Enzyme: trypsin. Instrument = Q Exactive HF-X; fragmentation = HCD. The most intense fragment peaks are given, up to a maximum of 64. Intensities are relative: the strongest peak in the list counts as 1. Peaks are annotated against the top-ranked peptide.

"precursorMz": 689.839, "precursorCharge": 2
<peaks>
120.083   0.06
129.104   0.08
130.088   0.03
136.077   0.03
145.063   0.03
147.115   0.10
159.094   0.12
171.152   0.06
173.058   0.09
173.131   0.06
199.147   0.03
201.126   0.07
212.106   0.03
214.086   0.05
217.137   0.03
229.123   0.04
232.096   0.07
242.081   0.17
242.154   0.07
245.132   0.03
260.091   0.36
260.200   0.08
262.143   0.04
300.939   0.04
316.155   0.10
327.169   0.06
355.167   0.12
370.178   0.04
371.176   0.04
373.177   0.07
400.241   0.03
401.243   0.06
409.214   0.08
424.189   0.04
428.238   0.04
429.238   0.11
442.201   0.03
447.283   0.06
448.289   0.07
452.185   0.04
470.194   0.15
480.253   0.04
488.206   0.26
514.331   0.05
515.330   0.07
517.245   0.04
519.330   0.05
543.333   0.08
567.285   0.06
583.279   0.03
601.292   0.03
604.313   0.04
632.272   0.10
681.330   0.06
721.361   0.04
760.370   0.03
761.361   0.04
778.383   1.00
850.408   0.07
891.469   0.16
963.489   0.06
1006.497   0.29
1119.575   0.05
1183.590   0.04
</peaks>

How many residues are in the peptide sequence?
13 amino acid residues.

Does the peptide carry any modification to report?
The answer is no.

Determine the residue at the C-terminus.
K (lysine).

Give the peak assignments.
Imm-F 120.083, y1-H2O 129.104, y1-NH3 130.088, a2 145.063, y1 147.115, b2 173.058, internal SL-CO 173.131, internal SL 201.126, internal PN 212.106, internal LD 229.123, a3 232.096, b3-H2O 242.081, b3 260.091, y2 262.143, internal SLD 316.155, b4-H2O 355.167, internal PNSA 370.178, b4 373.177, y3 409.214, internal SLDI 429.238, b5-H2O 470.194, y4 480.253, b5 488.206, internal PNSAF 517.245, y5 567.285, b6-H2O 583.279, b6 601.292, internal PNSAFD 632.272, y6 681.330, y7-H2O 760.370, y7-NH3 761.361, y7 778.383, y8 891.469, y9 1006.497, y10 1119.575

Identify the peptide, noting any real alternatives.
DGSLDIPNSAFDK
Confidence: almost certain, 99%

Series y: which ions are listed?
y1, y2, y3, y4, y5, y6, y7, y8, y9 and y10.